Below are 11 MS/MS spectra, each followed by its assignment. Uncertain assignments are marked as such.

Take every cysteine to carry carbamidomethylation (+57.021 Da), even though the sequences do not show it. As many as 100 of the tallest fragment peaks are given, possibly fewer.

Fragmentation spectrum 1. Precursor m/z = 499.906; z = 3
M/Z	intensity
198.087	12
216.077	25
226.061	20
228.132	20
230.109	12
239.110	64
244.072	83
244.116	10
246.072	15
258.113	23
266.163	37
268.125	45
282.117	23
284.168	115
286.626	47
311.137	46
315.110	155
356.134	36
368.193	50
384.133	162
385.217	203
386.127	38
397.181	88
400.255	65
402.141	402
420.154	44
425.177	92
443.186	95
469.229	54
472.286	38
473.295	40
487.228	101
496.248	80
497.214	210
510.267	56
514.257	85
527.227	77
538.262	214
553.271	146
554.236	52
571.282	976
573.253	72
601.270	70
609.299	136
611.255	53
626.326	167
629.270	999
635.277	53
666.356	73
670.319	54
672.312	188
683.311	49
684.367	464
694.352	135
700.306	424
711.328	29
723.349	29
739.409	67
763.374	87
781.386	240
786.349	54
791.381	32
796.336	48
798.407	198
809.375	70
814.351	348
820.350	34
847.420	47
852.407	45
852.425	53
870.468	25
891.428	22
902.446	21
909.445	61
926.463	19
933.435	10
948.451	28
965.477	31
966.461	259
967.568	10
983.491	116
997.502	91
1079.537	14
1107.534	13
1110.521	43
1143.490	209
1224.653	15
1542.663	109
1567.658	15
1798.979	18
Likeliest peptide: CT[Dehydrated]ASLGGANLGETHK
Reliability: favoured
Other contenders: CTAS[Dehydrated]LGGANLGETHK, outside chance
Ion assignments for the first candidate:
b7	629.270
y5	571.282
y6	684.367
b8	700.306
b4	402.141
b9	814.351
y10-NH3	966.461
y7-NH3	781.386
b5-H2O	497.214
y3	385.217
y7	798.407
a8	672.312
b4-H2O	384.133
b3	315.110
y5-H2O	553.271
y10	983.491
y2	284.168
int GETH	425.177
y4	514.257
b2	244.072
y4-H2O	496.248
y6-H2O	666.356
a7	601.270
y9-NH3	909.445
a9	786.349
b7-H2O	611.255
y8-NH3	852.425
b6-H2O	554.236
y3-NH3	368.193
b9-H2O	796.336
y10-H2O	965.477
a2	216.077
b2-H2O	226.061
int NL	228.132
y9	926.463
y11-NH3	1079.537

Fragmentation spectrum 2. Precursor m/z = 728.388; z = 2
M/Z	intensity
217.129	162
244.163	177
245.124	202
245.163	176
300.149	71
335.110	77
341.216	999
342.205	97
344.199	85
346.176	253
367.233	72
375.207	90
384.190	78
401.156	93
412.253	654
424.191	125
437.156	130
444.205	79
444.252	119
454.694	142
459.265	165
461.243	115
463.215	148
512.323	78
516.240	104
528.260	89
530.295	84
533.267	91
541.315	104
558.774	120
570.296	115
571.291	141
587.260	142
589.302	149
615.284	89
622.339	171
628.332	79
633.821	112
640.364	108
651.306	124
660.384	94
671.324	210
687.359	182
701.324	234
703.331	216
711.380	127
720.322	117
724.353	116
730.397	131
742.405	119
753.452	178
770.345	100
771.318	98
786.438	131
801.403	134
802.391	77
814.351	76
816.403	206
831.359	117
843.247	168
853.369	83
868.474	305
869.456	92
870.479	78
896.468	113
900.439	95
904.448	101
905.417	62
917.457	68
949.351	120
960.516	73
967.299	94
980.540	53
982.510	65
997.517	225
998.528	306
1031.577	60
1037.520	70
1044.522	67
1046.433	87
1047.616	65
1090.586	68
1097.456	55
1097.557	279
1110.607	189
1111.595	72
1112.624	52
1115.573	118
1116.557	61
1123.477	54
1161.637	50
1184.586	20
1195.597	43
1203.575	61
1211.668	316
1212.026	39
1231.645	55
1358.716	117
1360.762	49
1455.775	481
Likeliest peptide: PFTIEDIEVAPPK
Reliability: secure
Ion assignments:
y3	341.216
y4	412.253
p	1455.775
y11	1211.668
y8	868.474
b10-H2O	1097.557
b3	346.176
y9	997.517
b6	703.331
b7	816.403
b2	245.124
y10	1110.607
y7	753.452
y2	244.163
b4	459.265
a2	217.129
b10	1115.573
y12	1358.716
b5-H2O	570.296
y6	640.364
b9	1044.522

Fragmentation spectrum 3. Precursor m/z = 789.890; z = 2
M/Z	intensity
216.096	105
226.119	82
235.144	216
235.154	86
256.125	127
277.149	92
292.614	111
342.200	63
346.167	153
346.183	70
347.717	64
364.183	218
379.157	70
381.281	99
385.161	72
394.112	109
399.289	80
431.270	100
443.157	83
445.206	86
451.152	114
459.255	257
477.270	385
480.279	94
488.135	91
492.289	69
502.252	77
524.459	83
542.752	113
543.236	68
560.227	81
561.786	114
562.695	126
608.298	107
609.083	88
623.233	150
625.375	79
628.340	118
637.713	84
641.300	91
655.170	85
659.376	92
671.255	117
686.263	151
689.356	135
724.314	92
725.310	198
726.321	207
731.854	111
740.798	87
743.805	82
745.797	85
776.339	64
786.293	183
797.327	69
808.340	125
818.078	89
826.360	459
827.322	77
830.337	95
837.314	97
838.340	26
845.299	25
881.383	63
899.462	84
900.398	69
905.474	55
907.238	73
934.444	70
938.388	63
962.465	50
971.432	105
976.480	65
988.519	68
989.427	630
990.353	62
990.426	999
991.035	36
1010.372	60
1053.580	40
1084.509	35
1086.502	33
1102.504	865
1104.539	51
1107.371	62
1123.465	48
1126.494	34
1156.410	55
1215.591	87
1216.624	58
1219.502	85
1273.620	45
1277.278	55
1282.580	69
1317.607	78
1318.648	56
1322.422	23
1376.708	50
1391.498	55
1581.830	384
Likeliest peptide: YVTLIYTNYEN[Deamidated]GK
Reliability: uncertain
Other contenders: YVTLIYTN[Deamidated]YENGK, outside chance
Ion assignments for the first candidate:
y9	1102.504
y8	989.427
y7	826.360
b4	477.270
b4-H2O	459.255
b3	364.183
a2	235.144
y6	725.310
y7-H2O	808.340
y9-H2O++	542.752
y10++	608.298
y10	1215.591

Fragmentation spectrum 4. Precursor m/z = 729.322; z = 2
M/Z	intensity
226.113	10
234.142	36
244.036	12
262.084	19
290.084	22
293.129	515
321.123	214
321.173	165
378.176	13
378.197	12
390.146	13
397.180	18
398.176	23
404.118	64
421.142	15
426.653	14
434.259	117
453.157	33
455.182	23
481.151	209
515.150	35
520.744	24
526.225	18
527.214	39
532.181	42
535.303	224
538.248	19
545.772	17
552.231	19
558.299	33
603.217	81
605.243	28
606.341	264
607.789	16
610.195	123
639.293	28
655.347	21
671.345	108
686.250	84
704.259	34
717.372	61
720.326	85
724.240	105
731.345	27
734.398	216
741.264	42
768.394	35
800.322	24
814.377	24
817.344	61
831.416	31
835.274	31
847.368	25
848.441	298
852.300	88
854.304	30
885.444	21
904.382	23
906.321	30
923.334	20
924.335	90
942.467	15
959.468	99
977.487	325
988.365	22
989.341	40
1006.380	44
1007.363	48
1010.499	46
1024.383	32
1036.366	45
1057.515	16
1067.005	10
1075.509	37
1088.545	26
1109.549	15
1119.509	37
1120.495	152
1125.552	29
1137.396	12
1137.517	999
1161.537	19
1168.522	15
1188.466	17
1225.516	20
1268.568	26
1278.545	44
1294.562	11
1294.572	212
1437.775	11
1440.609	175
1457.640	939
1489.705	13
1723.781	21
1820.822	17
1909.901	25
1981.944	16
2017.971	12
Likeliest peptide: [Delta:H(2)C(2)]-YMCENQATISSK
Reliability: favoured
Ion assignments:
y10	1137.517
a2	293.129
y9	977.487
y8	848.441
y6	606.341
y5	535.303
y7	734.398
b2	321.123
b3	481.151
y3	321.173
y10-NH3	1120.495
b4	610.195
y4	434.259
b5	724.240
y9-H2O	959.468
b6	852.300
p-H2O++	720.326
int CEN	404.118
y7-NH3	717.372
b8-NH3	1007.363
b8-H2O	1006.380
int CENQ	532.181
y10-H2O	1119.509
y2	234.142
a3	453.157
b8	1024.383
b6-NH3	835.274
y8-NH3	831.416
b7-NH3	906.321
y11	1268.568
b7	923.334

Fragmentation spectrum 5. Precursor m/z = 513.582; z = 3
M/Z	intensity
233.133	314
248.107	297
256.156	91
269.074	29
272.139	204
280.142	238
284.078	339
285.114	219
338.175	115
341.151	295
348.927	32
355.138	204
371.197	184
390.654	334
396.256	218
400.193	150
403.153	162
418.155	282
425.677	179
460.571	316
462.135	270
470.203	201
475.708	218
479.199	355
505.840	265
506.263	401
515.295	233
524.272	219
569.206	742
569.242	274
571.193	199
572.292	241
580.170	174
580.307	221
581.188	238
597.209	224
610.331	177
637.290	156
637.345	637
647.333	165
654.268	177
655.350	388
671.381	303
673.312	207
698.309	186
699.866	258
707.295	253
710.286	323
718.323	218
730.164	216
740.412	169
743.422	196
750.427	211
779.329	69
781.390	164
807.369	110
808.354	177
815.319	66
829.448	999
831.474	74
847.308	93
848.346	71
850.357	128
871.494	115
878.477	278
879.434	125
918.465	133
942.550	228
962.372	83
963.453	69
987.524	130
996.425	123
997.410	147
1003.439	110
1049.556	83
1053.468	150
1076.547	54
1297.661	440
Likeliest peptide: unidentified

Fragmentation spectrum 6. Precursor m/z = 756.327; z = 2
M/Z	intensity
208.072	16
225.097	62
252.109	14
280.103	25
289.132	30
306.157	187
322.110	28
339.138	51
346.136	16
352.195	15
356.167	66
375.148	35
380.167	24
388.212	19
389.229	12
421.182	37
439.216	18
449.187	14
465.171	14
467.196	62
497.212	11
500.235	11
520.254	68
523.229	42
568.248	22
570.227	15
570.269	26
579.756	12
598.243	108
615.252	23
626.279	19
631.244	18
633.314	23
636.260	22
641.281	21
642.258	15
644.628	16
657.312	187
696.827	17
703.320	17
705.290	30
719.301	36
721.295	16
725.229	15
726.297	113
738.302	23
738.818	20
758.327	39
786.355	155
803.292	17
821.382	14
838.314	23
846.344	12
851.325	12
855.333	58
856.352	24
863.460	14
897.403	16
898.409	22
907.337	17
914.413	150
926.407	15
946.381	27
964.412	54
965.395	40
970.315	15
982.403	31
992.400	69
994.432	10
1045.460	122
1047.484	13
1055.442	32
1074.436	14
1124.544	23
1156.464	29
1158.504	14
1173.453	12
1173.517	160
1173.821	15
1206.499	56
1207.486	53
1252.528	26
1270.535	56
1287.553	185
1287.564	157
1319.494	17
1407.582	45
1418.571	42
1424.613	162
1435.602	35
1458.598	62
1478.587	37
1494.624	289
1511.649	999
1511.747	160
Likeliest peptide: SHNQMQEHVDMR
Reliability: secure
Ion assignments:
p	1511.649
y2	306.157
y5	657.312
y10	1287.553
y11	1424.613
y9	1173.517
y6	786.355
y7	914.413
y8	1045.460
b6	726.297
b5	598.243
b8	992.400
y4	520.254
b4	467.196
b2	225.097
b7	855.333
b10	1206.499
y10-NH3	1270.535
b3	339.138
y11-NH3	1407.582
y8++	523.229
y3	421.182
y2-NH3	289.132
b3-NH3	322.110
int HNQ	380.167
b7-NH3	838.314
b9-NH3	1074.436
int HN	252.109
b4-H2O	449.187

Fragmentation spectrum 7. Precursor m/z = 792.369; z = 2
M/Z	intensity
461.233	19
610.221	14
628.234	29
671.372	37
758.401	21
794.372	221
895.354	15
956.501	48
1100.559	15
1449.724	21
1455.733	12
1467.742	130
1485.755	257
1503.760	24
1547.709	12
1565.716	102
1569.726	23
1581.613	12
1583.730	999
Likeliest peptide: KS[Phospho]STGSPTSPINAEK
Reliability: uncertain
Other contenders: KSS[Phospho]TGSPTSPINAEK, outside chance; KSST[Phospho]GSPTSPINAEK, outside chance
Ion assignments for the first candidate:
p	1583.730
y9	956.501
y6	671.372
b6	628.234
y7	758.401
y4	461.233
b9-H2O	895.354
y11	1100.559
b6-H2O	610.221

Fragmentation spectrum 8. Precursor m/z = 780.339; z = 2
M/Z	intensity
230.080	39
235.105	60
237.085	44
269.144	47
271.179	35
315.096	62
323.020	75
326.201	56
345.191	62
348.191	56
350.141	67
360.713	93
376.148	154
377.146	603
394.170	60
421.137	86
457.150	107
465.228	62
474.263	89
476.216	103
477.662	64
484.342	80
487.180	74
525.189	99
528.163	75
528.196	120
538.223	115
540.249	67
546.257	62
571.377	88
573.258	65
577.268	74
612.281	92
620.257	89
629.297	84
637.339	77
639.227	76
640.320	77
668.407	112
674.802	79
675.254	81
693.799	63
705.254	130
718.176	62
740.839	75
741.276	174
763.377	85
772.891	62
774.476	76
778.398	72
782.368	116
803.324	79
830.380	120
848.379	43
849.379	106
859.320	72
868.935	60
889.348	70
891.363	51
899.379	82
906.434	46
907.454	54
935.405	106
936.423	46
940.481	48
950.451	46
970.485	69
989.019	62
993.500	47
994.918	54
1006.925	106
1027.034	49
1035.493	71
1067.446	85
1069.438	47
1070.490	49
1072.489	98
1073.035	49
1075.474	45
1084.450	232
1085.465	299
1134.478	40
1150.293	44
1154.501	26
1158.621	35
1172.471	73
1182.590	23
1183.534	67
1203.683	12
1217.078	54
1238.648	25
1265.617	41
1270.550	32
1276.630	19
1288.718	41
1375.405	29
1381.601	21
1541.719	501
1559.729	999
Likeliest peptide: NDFVPVFESSSNSM
Reliability: uncertain
Ion assignments:
b3	377.146
y10	1084.450
y7	741.276
b4	476.216
y5	525.189
y4-NH3	421.137
y10-NH3	1067.446
b9	1035.493
y11	1183.534
b5	573.258
b2	230.080

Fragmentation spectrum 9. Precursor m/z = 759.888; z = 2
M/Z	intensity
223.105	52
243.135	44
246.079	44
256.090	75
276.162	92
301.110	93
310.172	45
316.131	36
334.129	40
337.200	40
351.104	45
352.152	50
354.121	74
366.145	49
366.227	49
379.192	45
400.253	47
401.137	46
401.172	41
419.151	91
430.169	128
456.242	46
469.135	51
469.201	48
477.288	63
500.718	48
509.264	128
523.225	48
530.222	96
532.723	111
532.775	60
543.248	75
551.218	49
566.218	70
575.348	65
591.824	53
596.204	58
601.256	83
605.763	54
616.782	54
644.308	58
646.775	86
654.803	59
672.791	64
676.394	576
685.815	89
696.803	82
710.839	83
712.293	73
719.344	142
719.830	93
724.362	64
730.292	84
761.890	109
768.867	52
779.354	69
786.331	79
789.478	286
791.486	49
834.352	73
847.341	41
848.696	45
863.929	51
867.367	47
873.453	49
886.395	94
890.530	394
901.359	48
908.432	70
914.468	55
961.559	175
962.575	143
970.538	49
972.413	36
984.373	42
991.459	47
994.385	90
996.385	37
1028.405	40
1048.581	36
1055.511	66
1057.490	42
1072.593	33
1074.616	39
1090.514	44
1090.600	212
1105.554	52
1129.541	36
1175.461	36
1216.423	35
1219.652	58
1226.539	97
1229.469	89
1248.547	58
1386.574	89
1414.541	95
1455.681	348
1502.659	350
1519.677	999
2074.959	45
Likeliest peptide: AGN[Deamidated]GQEATITVTVTR
Reliability: probable
Ion assignments:
y6	676.394
y8	890.530
y7	789.478
y10	1090.600
y9	961.559
b4	301.110
y2	276.162
b8	730.292
b8-H2O	712.293
y5	575.348
y14++	724.362
y10-H2O	1072.593

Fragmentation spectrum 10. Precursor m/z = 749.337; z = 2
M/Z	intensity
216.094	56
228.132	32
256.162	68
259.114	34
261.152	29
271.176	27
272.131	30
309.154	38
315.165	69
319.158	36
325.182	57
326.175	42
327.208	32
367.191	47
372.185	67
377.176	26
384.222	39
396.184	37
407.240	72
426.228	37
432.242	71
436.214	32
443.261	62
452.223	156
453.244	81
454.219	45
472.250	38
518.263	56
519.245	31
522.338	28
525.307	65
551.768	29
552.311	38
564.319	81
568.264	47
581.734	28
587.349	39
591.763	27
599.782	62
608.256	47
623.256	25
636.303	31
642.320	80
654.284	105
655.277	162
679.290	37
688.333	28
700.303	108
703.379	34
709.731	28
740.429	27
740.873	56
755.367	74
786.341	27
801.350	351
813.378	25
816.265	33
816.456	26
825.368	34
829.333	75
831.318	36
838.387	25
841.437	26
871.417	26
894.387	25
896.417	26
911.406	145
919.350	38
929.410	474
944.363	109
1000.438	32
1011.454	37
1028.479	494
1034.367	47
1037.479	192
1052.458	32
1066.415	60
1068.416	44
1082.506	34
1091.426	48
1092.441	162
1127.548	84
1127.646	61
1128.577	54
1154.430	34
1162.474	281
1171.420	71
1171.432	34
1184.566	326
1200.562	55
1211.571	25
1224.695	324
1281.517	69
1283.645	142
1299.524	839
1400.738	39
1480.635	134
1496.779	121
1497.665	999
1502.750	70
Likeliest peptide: VVHAFDMEDLGDK, carrying a sodium ion in place of a proton (+21.982 Da) at an undetermined site
Reliability: probable
Ion assignments:
p	1497.665
y11	1299.524
b8	929.410
y10	1162.474
b8-H2O	911.406
y8	944.363
y7	829.333
b4	407.240
y4	432.242
y11-H2O	1281.517
b9	1066.415
y9	1091.426
y3	319.158
y10++	581.734

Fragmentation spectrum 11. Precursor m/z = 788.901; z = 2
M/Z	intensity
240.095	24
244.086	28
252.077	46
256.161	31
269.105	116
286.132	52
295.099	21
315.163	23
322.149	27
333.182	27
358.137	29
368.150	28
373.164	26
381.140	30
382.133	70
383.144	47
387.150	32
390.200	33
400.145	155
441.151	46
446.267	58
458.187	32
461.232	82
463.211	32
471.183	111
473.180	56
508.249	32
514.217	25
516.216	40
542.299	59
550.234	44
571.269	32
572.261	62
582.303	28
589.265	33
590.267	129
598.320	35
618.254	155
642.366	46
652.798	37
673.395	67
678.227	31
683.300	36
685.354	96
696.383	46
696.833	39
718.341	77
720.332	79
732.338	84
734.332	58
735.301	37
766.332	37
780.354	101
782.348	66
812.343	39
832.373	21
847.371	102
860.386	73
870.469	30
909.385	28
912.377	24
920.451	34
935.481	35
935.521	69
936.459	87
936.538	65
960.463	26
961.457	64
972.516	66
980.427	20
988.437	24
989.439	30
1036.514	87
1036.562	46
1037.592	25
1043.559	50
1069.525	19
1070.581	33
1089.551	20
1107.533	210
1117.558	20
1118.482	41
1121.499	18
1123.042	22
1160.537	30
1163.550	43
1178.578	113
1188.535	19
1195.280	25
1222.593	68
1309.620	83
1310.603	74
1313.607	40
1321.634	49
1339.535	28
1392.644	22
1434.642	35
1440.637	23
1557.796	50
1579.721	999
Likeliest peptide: LAAVDATM[Oxidation]N[Deamidated]QVLASR
Reliability: favoured
Ion assignments:
y10	1107.533
y9	1036.514
y11	1222.593
y6	673.395
y4	446.267
y12	1321.634
y13++	696.833
y12-NH3++	652.798
b3	256.161
y3	333.182
y13	1392.644
y10-H2O	1089.551

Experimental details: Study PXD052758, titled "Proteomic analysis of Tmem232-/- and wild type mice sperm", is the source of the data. Source species: Mus musculus. Proteolysis was carried out with trypsin. Tandem mass spectra were obtained on timsTOF Pro. Fragment peaks have been charge-reduced to 1+ wherever their charge could be determined.